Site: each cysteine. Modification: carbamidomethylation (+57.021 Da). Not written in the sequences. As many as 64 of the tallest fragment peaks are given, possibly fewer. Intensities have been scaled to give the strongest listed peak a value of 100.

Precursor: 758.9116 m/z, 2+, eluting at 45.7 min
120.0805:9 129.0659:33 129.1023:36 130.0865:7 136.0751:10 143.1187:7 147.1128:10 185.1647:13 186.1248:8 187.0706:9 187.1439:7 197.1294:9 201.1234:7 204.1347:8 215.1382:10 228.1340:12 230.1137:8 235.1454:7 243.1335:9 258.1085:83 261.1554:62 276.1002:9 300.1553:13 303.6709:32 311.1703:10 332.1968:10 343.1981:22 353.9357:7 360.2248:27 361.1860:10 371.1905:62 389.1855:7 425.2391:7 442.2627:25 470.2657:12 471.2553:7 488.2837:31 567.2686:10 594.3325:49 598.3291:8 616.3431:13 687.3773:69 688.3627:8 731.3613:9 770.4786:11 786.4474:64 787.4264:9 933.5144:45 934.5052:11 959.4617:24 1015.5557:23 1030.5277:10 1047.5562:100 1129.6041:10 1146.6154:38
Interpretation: AGELVNFVAQQVGGK (prob. 99%)
Modifications: none; Precursor error: +2.7 ppm; Intensity explained: 74%; Backbone bonds with an ion: 13 of 14; Order not fixed by the main ion series: A1-G2
Interpreted peaks:
* 147.1128 = y_1+
* 204.1347 = y_2+
* 261.1554 = y_3+
* 360.2248 = y_4+
* 488.2837 = y_5+
* 616.3431 = y_6+
* 687.3773 = y_7+
* 786.4474 = y_8+
* 933.5144 = y_9+
* 1047.5562 = y_10+
* 1146.6154 = y_11+
* 129.0659 = b_2+
* 258.1085 = b_3+
* 371.1905 = b_4+
* 470.2657 = b_5+
* 129.1023 = y_1-H2O+
* 130.0865 = y_1-NH3+
* 186.1248 = y_2-H2O+
* 343.1981 = y_4-NH3+
* 471.2553 = y_5-NH3+
* 1030.5277 = y_10-NH3+
* 1129.6041 = y_11-NH3+
* 230.1137 = a_3+
* 442.2627 = a_5+
* 187.0706 = internal GE
* 215.1382 = internal EL-CO
* 228.1340 = internal QV
* 243.1335 = internal EL
* 300.1553 = internal GEL
* 361.1860 = internal VNF
* 120.0805 = Imm-F

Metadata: The sample was taken from Burkholderia sp. H5.7(2011). The sample: strain: SRS-46; genome: SAMN08567954; material: cells; treatment: untreated (no uranium); dose: 0 µM uranium; time: 1 day; medium: 4 M medium with 0.04% yeast extract. Protein cleavage by trypsin. For these measurements the instrument was Q Exactive.